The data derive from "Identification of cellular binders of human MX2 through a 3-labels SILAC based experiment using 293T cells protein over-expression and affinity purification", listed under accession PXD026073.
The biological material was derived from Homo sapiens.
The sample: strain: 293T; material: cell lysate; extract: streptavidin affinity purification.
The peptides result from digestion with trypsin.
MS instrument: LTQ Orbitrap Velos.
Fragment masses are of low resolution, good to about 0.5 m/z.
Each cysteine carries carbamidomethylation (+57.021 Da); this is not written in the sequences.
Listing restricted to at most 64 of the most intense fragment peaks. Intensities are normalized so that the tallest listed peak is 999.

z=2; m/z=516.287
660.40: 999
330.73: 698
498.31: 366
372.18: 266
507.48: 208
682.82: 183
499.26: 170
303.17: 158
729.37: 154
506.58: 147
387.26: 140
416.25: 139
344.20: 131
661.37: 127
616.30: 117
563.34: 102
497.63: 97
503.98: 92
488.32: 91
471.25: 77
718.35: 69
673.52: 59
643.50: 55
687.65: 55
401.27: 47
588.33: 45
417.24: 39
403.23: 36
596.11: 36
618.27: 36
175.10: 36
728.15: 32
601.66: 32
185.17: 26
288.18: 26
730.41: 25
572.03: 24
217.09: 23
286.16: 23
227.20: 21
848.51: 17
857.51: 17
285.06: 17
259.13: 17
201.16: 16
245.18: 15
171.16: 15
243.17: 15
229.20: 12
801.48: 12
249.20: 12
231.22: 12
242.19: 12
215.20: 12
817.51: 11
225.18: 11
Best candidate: Q[Ammonia-loss]FLPFLQR
Est. probability: 0.75
Close rivals: none of these, probability 0.25
Peak labels: 175.10 y1, 286.16 y2-NH3, 303.17 y2, 330.73 y5 2+, 344.20 a3, 372.18 b3, 387.26 y6 2+, 416.25 y3, 417.24 y3 isotope, 507.48 p-H2O 2+, 563.34 y4, 588.33 a5, 616.30 b5, 660.40 y5, 661.37 y5 isotope, 729.37 b6, 730.41 b6 isotope